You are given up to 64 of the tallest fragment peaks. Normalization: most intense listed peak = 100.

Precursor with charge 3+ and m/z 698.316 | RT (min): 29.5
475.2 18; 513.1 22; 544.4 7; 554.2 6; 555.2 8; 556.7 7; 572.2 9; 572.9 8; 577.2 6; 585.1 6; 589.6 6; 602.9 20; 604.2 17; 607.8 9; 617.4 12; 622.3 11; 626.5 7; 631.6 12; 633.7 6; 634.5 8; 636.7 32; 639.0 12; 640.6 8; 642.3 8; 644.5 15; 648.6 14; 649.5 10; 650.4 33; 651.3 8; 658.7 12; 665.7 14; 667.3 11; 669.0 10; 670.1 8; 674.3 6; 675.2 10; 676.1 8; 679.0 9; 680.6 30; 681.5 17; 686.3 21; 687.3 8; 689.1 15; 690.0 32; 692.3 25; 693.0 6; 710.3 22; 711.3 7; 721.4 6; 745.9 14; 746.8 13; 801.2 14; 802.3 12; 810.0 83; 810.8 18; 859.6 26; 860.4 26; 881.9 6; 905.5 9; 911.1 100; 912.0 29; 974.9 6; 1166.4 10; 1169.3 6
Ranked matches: {"SGQCVQAFETHESDVNSVR": 0.99}
Elemental formula: C85H133N27O33S; Backbone bonds with an ion: 9 of 18; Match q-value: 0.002; Protein's organism: Mus musculus; Residues whose order the peaks leave open: S1-G2, V5-Q6, T10-H11, E12-S13, D14-R19
Identified fragments:
| m/z | ion |
|---|---|
| 475.2 | y4 or b5 |
| 572.2 | y10++ |
| 585.1 | b6-H2O |
| 636.7 | y11++ |
| 650.4 | y17+++ or b12-H2O++ |
| 674.3 | b7 |
| 689.1 | y6 |
| 692.3 | parent-H2O+++ |
| 710.3 | y12++ |
| 745.9 | y13++ |
| 810.0 | y14++ or b15++ |
| 859.6 | y15++ |
| 905.5 | y8 |
| 911.1 | y16++ |
| 974.9 | y17++ |

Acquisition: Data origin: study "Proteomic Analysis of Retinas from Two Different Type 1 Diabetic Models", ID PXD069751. Sample from Mus musculus. Recorded for this sample: material: retina. Enzyme: trypsin. The spectra come from Orbitrap Eclipse, and fragmentation was by CID. The fragment scans are low resolution (about ±0.5 m/z).